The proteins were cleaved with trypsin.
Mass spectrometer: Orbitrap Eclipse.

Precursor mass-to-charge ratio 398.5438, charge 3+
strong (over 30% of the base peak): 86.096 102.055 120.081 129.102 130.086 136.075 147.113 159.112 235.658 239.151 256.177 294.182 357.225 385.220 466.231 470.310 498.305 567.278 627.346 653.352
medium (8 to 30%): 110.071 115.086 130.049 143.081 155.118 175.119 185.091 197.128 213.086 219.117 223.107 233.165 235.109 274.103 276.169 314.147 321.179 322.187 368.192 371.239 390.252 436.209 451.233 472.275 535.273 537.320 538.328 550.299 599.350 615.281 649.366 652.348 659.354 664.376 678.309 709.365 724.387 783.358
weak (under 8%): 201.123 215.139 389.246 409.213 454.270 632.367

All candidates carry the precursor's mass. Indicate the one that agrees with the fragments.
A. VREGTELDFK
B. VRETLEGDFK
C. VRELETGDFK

Selected: C, VRELETGDFK.

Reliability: secure, 99%
Annotated peaks: {"imm(L/I)": 86.096, "imm(E)": 102.055, "b2-NH3++": 120.081, "y1-H2O": 129.102, "y1-NH3": 130.086, "y1": 147.113, "b2-NH3": 239.151, "b2": 256.177, "int(TGD)": 274.103, "y2-H2O": 276.169, "y2": 294.182, "a3": 357.225, "b3-NH3": 368.192, "b3": 385.220, "y3": 409.213, "y4": 466.231, "a4": 470.310, "b4": 498.305, "y5": 567.278, "a5": 599.350, "b5": 627.346, "y6-H2O": 678.309}